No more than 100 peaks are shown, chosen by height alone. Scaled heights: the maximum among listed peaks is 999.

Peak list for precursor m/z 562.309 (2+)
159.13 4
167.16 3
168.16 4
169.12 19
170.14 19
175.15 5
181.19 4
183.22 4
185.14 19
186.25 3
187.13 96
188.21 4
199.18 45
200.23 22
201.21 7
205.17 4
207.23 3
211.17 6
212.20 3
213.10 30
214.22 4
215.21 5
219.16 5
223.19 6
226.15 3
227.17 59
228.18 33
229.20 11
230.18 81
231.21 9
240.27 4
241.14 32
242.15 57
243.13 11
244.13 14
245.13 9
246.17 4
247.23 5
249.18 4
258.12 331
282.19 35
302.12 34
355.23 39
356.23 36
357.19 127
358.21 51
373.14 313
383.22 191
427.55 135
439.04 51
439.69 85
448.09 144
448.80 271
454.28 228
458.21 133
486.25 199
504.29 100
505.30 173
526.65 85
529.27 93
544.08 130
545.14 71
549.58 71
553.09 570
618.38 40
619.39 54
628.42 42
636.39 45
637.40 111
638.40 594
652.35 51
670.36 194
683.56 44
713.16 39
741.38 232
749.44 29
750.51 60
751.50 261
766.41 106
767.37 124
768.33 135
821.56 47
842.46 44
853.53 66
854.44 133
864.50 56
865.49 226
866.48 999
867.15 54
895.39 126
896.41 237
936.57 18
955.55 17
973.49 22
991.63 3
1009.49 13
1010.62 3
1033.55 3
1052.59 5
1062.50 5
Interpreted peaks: 282.19 y2, 383.22 y3, 454.28 y4, 638.40 y6, 751.50 y7, 866.48 y8, 1052.59 y9, 258.12 b2, 373.14 b3, 486.25 b4, 670.36 b6, 741.38 b7, 842.46 b8, 973.49 b9, 652.35 b6-18, 302.12 int. WD
Call: AWDIAIATMK(+4)
Estimated confidence: 0.99
Other contenders: nothing close
Chemical formula: C51H78[2H]4N12O14S
Calculated monoisotopic mass: 1122.6045 Da
Cleavages seen: 8 of 9
Organism: Homo sapiens
Order not fixed by the main ion series: A5-I6

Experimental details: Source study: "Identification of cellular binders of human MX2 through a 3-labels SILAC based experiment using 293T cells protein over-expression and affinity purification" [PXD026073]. The origin of the sample is Homo sapiens. Sample conditions: strain: 293T; material: cell lysate; extract: streptavidin affinity purification. Proteins were digested with trypsin. What were the spectra measured on? LTQ Orbitrap Velos. Fragment m/z values are singly charged equivalents where a charge could be assigned, and as recorded otherwise.